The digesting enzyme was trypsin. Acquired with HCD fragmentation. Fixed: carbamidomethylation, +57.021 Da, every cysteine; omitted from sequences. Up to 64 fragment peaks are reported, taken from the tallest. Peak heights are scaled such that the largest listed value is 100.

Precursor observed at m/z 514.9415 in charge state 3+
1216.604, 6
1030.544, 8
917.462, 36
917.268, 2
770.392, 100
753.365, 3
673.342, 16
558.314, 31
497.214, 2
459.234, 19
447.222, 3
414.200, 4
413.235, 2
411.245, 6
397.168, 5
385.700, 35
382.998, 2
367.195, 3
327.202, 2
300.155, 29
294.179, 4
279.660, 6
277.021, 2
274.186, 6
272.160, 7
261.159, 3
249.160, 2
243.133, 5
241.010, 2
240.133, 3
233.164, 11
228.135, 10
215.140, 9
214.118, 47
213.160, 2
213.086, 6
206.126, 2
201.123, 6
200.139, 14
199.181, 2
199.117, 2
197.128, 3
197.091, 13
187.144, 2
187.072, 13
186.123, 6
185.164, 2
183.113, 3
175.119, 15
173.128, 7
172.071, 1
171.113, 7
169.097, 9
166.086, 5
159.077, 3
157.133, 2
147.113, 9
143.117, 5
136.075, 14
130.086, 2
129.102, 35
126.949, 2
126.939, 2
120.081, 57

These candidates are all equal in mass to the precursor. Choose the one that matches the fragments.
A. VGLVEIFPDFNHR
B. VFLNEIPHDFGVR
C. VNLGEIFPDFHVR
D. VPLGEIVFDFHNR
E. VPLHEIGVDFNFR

C, which is VNLGEIFPDFHVR. Matched b and y ions: 1 for A, 2 for B, 15 for C, 2 for D and 2 for E.

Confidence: 0.99
Peak identities: 770.39 [y6]; 120.08 [imm. F]; 214.12 [b2]; 917.46 [y7]; 385.70 [y6^2]; 558.31 [y4]; 300.16 [LGE internal]; 459.23 [y7^2]; 673.34 [y5]; 175.12 [y1]; 200.14 [NL-CO internal]; 197.09 [b2-NH3]; 187.07 [GE internal]; 233.16 [IF-CO internal]; 228.14 [NL internal]; 215.14 [EI-CO internal]; 1030.54 [y8]; 171.11 [LG internal]; 274.19 [y2]; 279.66 [y4^2]; 1216.60 [y10]; 186.12 [a2]; 213.09 [PD internal]; 411.25 [y3]; 243.13 [EI internal]; 143.12 [LG-CO internal]; 414.20 [NLGE internal]; 159.08 [GE-CO internal]; 447.22 [GEIF internal]; 367.20 [b4-NH3]; 753.37 [y6-NH3]; 261.16 [IF internal]; 327.20 [b3]; 206.13 [y3^2]; 497.21 [PDFH internal]